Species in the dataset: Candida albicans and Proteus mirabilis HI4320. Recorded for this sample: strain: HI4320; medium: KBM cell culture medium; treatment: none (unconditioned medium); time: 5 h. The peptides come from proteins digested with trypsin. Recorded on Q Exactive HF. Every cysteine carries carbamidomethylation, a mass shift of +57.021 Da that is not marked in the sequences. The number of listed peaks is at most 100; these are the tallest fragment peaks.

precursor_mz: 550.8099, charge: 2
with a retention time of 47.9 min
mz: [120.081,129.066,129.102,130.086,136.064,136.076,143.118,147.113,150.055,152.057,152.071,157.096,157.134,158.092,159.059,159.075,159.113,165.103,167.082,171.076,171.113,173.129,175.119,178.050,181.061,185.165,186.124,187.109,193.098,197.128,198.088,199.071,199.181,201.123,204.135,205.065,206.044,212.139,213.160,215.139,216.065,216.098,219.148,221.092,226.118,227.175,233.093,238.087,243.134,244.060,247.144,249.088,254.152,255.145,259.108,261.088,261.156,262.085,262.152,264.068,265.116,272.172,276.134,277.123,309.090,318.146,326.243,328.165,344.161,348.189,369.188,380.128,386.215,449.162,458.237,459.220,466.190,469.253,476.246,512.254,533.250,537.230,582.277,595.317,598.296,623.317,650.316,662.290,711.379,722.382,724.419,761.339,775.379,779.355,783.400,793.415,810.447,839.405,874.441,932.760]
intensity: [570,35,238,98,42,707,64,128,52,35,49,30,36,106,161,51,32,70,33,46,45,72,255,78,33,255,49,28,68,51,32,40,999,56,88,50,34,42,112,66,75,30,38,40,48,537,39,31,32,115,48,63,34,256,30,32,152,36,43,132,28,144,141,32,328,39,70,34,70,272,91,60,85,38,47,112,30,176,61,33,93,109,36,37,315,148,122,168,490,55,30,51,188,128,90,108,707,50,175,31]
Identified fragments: y1 (175.119) | y2 (272.172) | y3 (386.215) | y4 (533.250) | y5 (662.290) | y6 (775.379) | y7 (874.441) | b2 (227.175) | b3 (326.243) | y1-NH3 (158.092) | y2-NH3 (255.145) | y3-NH3 (369.188) | y4-CH4SO (469.253) | y5-CH4SO (598.296) | y6-CH4SO (711.379) | y7-CH4SO (810.447) | a2 (199.181)
Possible sequences: {"LIVIEM(+15.99)NPR": "secure"}
Modified residues: oxidation on M6
Molecular formula: C48H85N13O14S
Mass error: -0.7 ppm
Explained intensity: 41%
Protein's organism: Proteus mirabilis
Order not shown by the fragments: none